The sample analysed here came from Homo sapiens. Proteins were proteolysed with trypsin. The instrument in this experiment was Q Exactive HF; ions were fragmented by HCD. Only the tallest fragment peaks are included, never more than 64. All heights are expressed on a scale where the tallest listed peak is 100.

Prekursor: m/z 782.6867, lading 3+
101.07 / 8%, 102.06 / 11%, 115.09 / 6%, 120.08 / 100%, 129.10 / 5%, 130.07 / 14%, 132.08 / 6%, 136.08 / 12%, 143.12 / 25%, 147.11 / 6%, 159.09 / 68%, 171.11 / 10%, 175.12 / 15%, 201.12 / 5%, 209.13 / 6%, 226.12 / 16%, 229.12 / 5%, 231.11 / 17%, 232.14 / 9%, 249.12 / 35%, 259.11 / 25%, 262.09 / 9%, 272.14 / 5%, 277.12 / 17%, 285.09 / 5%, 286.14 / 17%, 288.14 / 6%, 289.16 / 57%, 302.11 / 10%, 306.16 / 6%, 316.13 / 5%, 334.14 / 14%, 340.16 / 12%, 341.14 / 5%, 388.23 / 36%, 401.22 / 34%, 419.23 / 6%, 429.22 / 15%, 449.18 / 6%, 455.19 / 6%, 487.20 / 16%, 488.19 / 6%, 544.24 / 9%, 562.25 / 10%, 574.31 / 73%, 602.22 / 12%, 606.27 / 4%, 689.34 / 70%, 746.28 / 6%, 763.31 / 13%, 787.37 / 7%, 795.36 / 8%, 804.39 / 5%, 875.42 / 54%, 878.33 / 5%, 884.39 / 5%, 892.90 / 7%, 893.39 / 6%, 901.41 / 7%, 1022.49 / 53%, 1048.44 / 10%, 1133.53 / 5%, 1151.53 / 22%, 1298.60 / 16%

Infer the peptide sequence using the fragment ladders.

Neutral mass 2345.038 Da (precursor m/z 782.6867, 3+).

y ladder (C-terminus first), start = water + proton (19.018):
y1 175.12: +156.10 = R
y2 232.14: +57.02 = G
y3 289.16: +57.02 = G
y4 388.23: +99.07 = V
y5 574.31: +186.08 = W
y6 689.34: +115.03 = D
y7 875.42: +186.08 = W
y8 1022.49: +147.07 = F
y9 1151.53: +129.04 = E
y10 1298.60: +147.07 = F
Going from the last y ion to the whole peptide (MH+): 1047.45 = an unread stretch

The b series goes from the N-terminus, and its starting value is a proton (1.007):
b2 277.12: +276.11 = tentatively E + F, order unknown
b3 334.14: +57.02 = G
b5 562.25: +228.11 = tentatively D + L/I, or E + V, or M + P, order unknown
b7 787.37: +225.12 = tentatively P + Q, order unknown
b8 901.41: +114.04 = N
b9 1048.44: +147.03 = M(+15.99)

That gives [276.11 Da]G[228.11 Da][225.12 Da]NM[+15.9949]FEFWDWVGGR; these steps do not settle the rest.

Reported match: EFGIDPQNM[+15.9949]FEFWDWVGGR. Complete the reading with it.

276.11 Da is EF, whose residues add up to 276.111.
228.11 Da is ID, whose residues add up to 228.111.
225.12 Da is PQ, whose residues add up to 225.111.
Calculated mass 2345.021 Da; observed 2345.038 Da.

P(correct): 99%
Peak assignments: 101.07 (immonium Q) | 102.06 (a1) | 120.08 (immonium F) | 143.12 (internal GI-CO) | 159.09 (immonium W) | 171.11 (internal GI) | 175.12 (y1) | 201.12 (internal ID-CO) | 226.12 (internal PQ) | 229.12 (internal ID) | 232.14 (y2) | 249.12 (a2) | 259.11 (b2-H2O) | 262.09 (internal NM[+15.9949]) | 272.14 (y3-NH3) | 277.12 (b2) | 286.14 (internal GID) | 289.16 (y3) | 302.11 (internal WD) | 316.13 (b3-H2O) | 334.14 (b3) | 340.16 (internal PQN) | 388.23 (y4) | 429.22 (b4-H2O) | 487.20 (internal PQNM[+15.9949]) | 488.19 (internal WDW) | 544.24 (b5-H2O) | 562.25 (b5) | 574.31 (y5) | 689.34 (y6) | 763.31 (internal PQNM[+15.9949]FE) | 787.37 (b7) | 875.42 (y7) | 884.39 (b8-NH3) | 892.90 (y14^2) | 901.41 (b8) | 1022.49 (y8) | 1048.44 (b9) | 1133.53 (y9-H2O) | 1151.53 (y9) | 1298.60 (y10)